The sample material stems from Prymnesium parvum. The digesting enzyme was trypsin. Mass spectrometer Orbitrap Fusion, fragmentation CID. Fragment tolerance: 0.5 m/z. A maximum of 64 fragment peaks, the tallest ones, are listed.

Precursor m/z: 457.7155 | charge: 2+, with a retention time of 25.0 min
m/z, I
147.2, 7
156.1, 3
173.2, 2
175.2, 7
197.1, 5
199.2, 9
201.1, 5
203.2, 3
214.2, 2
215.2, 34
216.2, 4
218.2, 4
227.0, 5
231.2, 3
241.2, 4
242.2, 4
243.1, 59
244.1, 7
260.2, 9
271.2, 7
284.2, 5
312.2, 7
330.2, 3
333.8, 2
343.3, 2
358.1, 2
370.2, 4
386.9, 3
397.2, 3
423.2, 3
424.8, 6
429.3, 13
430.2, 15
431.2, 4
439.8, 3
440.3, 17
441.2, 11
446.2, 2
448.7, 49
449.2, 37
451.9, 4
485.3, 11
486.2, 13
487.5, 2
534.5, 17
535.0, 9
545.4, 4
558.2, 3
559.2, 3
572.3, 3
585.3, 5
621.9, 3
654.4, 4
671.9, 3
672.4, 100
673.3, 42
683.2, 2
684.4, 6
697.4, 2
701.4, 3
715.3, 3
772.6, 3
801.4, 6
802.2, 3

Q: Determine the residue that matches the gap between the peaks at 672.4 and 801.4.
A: The residue mass of glutamate (E) is 129.0, which matches the gap of 129.0.

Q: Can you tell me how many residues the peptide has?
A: 8 amino acid residues.

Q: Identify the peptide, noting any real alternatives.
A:
#1 LESGMYSK | firm, 99%

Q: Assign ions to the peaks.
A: 147.2 [y1], 215.2 [a2], 243.1 [b2], 312.2 [b3-H2O], 330.2 [b3], 397.2 [y3], 448.7 [p-H2O++], 585.3 [y5], 654.4 [y6-H2O], 672.4 [y6], 673.3 [y6 isotope], 801.4 [y7], 802.2 [y7 isotope]

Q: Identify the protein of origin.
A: AAA+ ATPase domain-containing protein (AB1Y20_018915, A0AB34JR43), residues 509 to 516.

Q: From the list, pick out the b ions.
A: b2 and b3.

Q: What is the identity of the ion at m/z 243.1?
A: m/z 243.1 corresponds to b2, i.e. the first 2 residues (LE), charge 1+.

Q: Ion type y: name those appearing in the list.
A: y1, y3, y5, y6 and y7.